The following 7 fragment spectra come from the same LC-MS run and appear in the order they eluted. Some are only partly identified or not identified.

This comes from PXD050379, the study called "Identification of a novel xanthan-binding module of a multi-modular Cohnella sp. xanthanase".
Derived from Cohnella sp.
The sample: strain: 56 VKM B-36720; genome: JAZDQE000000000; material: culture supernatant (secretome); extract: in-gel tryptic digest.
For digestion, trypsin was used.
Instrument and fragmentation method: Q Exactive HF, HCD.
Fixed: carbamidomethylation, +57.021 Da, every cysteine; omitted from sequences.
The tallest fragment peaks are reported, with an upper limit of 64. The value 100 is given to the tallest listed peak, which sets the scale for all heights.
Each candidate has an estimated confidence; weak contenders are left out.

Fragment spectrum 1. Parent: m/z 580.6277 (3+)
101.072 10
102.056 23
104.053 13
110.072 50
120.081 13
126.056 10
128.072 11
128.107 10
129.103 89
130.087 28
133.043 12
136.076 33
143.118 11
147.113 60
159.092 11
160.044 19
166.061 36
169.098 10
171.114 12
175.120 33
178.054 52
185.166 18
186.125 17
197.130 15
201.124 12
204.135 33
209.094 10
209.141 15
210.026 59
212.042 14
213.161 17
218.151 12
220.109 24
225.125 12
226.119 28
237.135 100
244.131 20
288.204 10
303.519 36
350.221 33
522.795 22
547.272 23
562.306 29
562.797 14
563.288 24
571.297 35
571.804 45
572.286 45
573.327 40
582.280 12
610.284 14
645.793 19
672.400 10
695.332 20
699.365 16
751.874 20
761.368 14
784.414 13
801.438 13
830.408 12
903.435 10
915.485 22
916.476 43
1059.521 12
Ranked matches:
1. VHIVACGTAMHAGMVGK with an M+1 precursor 0.99
Interpreted peaks:
- b2, 237.135
- y1-H2O, 129.103
- y1, 147.113
- imm H, 110.072
- b3, 350.221
- y2, 204.135
- y6, 562.306
- y1-NH3, 130.087
- y16(3+), 547.272
- y14(2+), 695.332
- y15(2+), 751.874
- y13(2+), 645.793
- y2-H2O, 186.125
- y7, 699.365
- a2, 209.141
- y12(2+), 610.284
- imm M, 104.053
- y11, 1059.521
- y8, 830.408
- imm C(cam), 133.043

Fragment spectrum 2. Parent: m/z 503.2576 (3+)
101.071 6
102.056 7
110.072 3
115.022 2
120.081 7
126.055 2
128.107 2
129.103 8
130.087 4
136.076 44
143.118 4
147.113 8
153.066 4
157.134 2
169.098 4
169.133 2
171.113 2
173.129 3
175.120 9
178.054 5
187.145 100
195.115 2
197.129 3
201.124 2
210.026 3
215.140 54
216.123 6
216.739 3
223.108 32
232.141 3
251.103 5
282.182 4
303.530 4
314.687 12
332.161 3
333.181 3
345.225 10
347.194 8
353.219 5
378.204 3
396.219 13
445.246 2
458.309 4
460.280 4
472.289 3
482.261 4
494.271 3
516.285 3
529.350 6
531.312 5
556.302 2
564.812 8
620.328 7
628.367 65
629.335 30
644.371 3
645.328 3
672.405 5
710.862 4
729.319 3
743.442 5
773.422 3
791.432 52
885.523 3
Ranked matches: unassigned

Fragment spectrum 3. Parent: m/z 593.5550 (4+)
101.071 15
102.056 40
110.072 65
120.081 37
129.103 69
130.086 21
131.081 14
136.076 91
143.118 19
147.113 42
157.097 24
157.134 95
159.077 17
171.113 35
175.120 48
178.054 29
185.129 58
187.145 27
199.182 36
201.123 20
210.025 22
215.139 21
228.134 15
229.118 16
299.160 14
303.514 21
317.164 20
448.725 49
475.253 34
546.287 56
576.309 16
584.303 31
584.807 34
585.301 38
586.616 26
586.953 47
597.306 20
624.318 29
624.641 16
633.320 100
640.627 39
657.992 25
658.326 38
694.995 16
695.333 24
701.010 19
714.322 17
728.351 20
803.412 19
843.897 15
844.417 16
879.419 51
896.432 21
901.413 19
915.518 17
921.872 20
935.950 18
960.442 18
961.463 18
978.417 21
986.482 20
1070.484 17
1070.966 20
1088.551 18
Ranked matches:
1. LGVETIAVDRYEGAPAMHVADR with an M+1 precursor 0.90
Interpreted peaks:
- imm Y, 136.076
- imm H, 110.072
- y16(2+), 879.419
- y8(2+), 448.725
- y1, 175.120
- y16(3+) isotope, 586.953
- imm E, 102.056
- y18(3+) isotope, 658.326
- b2, 171.113
- y17(3+), 624.318
- y16(3+), 586.616
- y18(3+), 657.992
- y8, 896.432
- y6, 728.351
- y5, 597.306
- y18(2+), 986.482
- y19(3+), 701.010
- a2, 143.118
- y17(2+), 935.950
- y15(2+), 843.897
- y5(2+), 299.160

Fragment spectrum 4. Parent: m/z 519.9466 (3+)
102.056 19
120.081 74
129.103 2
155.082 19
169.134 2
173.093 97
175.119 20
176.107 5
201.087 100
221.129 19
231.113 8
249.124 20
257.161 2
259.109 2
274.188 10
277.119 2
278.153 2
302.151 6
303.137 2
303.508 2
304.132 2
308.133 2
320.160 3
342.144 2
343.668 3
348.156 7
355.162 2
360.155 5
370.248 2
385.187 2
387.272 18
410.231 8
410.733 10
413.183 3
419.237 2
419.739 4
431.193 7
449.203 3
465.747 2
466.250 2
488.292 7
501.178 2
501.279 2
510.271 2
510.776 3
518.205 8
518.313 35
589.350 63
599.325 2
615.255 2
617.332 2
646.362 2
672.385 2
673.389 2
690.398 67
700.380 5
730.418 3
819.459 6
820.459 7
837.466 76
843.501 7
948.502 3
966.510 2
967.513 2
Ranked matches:
1. DKCNPVLLEPIMK with an M+1 precursor 0.90
Interpreted peaks:
- imm E, 102.056
- b4, 518.205
- y7, 843.501
- y4, 488.292
- y6, 730.418
- b4-NH3, 501.178
- b5(2+), 308.133
- y1-H2O, 129.103
- y2, 278.153
- b5, 615.255
- y5, 617.332
- y5-H2O, 599.325

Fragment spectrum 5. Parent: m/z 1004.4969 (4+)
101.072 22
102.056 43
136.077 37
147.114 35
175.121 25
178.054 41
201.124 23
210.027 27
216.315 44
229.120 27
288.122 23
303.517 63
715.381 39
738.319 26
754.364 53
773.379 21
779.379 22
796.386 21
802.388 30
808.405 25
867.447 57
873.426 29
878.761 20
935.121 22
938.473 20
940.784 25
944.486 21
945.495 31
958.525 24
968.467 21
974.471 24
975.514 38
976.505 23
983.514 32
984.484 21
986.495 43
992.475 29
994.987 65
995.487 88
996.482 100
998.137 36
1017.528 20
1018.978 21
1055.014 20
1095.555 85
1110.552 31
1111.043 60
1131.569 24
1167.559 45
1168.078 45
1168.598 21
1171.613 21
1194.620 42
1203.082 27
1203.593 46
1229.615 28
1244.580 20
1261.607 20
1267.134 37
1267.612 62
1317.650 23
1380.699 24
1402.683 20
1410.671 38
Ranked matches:
1. TPAGIGSHTAEGNGSVDAIYHAINAQTGEVVELDDYTIK with an M+1 precursor 0.85
Interpreted peaks:
- y8, 996.482
- y9, 1095.555
- y7, 867.447
- y6, 754.364
- b25(2+) isotope, 1203.593
- b24(2+), 1167.559
- imm E, 102.056
- y10, 1194.620
- b29(2+), 1410.671
- imm Y, 136.077
- y1, 147.114
- b23(2+), 1110.552
- y17-H2O(2+), 945.495
- b25(3+), 802.388
- b25(2+), 1203.082
- b29(3+), 940.784
- y20-NH3(2+), 1131.569
- y12, 1380.699
- b27(2+), 1317.650
- internal-TGE, 288.122
- imm Q, 101.072
- y14-H2O(2+), 796.386
- y26-NH3(2+), 1402.683
- b27(3+), 878.761

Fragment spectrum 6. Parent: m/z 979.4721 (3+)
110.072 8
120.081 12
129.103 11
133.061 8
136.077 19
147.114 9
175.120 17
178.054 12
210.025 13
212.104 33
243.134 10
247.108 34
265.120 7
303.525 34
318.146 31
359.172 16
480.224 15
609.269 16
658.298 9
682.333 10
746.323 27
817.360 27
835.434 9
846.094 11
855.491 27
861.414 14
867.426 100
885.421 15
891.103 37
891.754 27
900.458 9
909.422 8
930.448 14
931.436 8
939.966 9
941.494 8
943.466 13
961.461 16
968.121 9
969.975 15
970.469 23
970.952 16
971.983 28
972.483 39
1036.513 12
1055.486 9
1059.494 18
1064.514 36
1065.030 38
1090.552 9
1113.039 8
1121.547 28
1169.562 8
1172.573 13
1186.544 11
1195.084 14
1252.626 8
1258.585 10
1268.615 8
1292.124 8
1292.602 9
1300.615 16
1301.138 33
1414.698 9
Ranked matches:
1. YTAPNFNGQGSEAAIELLELAHEGM[+15.9949]TR with an M+1 precursor 0.95
Interpreted peaks:
- y18(2+) isotope, 972.483
- y25(3+), 891.103
- y20(2+), 1064.514
- b2-H2O, 247.108
- y3(2+), 212.104
- b3-H2O, 318.146
- y21(2+), 1121.547
- y18(2+), 971.983
- y7, 817.360
- y6, 746.323
- imm Y, 136.077
- y9, 1059.494
- y1, 175.120
- y24(2+), 1300.615
- y5, 609.269
- internal-PNF, 359.172
- y4, 480.224
- y22(2+), 1195.084
- y8, 930.448
- y10, 1172.573
- y17(2+), 943.466
- imm F, 120.081
- y22-NH3(2+), 1186.544
- internal-IE, 243.134
- y12, 1414.698
- internal-PNFNGQ, 658.298
- y15(2+), 835.434
- imm H, 110.072
- y11-NH3, 1268.615
- y24-NH3(2+), 1292.124
- y21-NH3(2+), 1113.039
- b2, 265.120

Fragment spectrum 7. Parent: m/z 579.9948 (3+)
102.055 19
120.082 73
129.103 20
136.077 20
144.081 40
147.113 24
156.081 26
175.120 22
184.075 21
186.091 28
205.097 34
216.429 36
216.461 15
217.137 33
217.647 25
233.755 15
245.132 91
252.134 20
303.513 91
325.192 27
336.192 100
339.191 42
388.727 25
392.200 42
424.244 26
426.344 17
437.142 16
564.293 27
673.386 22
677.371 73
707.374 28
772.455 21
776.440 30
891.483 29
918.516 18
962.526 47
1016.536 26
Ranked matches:
1. [+42.0106]-RHDLLVAALNEIGFK 0.30
Interpreted peaks:
- b5, 677.371
- imm F, 120.082
- y9, 962.526
- b5(2+), 339.191
- b6, 776.440
- y8, 891.483
- y6, 707.374
- b4, 564.293
- b7(2+), 424.244
- b6(2+), 388.727
- y1, 147.113
- y1-H2O, 129.103
- imm E, 102.055
- b8, 918.516